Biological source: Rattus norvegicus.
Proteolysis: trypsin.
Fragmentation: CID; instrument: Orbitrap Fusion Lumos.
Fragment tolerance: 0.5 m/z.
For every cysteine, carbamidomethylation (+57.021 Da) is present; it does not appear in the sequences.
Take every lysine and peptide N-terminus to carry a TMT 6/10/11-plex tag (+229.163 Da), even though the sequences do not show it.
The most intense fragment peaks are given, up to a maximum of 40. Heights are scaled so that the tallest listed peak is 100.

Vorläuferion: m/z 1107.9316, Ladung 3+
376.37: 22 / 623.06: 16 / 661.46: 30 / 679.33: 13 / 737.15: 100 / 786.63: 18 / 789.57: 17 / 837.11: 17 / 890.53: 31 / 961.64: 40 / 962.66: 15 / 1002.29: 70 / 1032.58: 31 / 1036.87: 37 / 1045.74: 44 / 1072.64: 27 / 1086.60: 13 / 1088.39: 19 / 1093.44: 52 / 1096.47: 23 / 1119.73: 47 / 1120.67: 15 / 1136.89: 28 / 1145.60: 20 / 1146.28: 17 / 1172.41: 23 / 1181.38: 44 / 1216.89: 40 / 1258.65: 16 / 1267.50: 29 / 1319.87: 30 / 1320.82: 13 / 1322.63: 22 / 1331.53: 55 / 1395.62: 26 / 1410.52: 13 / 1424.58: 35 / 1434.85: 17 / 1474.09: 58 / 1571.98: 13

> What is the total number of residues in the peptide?
The peptide has 26 residues.

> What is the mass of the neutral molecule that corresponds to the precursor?
Multiplying (m/z − 1.00728) by 3 gives a neutral mass of 3320.773 Da.

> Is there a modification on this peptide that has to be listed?
The answer is no.

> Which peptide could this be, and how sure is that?
#1 TSDRLETVILDVTNTDSISAATQWVK, probability 99%

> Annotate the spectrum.
y(1)+	376.37
b(9)++	623.06
y(3)+	661.46
b(10)++	679.33
b(11)++	737.15
b(12)++	786.63
y(4)+	789.57
b(13)++	837.11
y(5)+	890.53
y(6)+	961.64
y(6)+ isotope	962.66
b(16)++	1002.29
b(7)+ or y(7)+	1032.58
b(17)++	1045.74
y(18)++	1096.47
y(8)+	1119.73
y(8)+ isotope	1120.67
b(19)-H2O++ or y(19)-H2O++	1136.89
y(19)++ or b(19)++	1145.60
b(20)-H2O++	1172.41
b(20)++	1181.38
b(21)++	1216.89
b(22)-NH3++ or b(22)-H2O++	1258.65
b(22)++	1267.50
y(10)+	1319.87
y(10)+ isotope	1320.82
b(23)-H2O++ or b(23)-NH3++	1322.63
b(23)++	1331.53
y(23)++	1395.62
b(24)++	1424.58
y(11)+	1434.85
b(25)++	1474.09
b(12)+	1571.98

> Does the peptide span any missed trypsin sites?
1 missed: after R4.

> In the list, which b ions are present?
b9, b10, b11, b12, b13, b16, b17, b20, b21, b22, b23, b24 and b25.

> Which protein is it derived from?
17-beta-hydroxysteroid dehydrogenase type 6 (Hsd17b6, O54753), residues 73 to 98 (shared; other genes: 3).